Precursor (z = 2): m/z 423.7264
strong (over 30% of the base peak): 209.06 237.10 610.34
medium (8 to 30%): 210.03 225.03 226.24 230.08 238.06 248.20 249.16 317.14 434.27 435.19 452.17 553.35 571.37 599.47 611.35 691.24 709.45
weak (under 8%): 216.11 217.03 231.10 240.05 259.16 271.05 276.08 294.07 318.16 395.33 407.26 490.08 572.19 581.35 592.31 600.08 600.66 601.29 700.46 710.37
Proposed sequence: HVGGTFTK
Assignment confidence: 99%
Modified residues: none | Elemental formula: C38H59N11O11 | Mass error: -1.5 ppm | Bond coverage: 6 of 7 | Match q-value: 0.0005 | Residues the ladder does not order: G4-T5
Matched peaks: 248.20 y2, 395.33 y3, 553.35 y5, 610.34 y6, 709.45 y7, 237.10 b2, 294.07 b3, 452.17 b5, 599.47 b6, 700.46 b7, 592.31 y6-H2O, 276.08 b3-H2O, 434.27 b5-H2O, 581.35 b6-H2O, 209.06 a2, 571.37 a6, 611.35 y6 M+1, 710.37 y7 M+1

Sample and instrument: The analysed material came from Arabidopsis thaliana. The sample: genotype: DCS6 overexpression (YFP tag); treatment: immunoprecipitation bait DCS6 (YFP tag). Proteins were subjected to digestion with trypsin. Run on Orbitrap Fusion, fragmented with HCD. Low-resolution MS/MS; allow 0.5 m/z on fragment masses.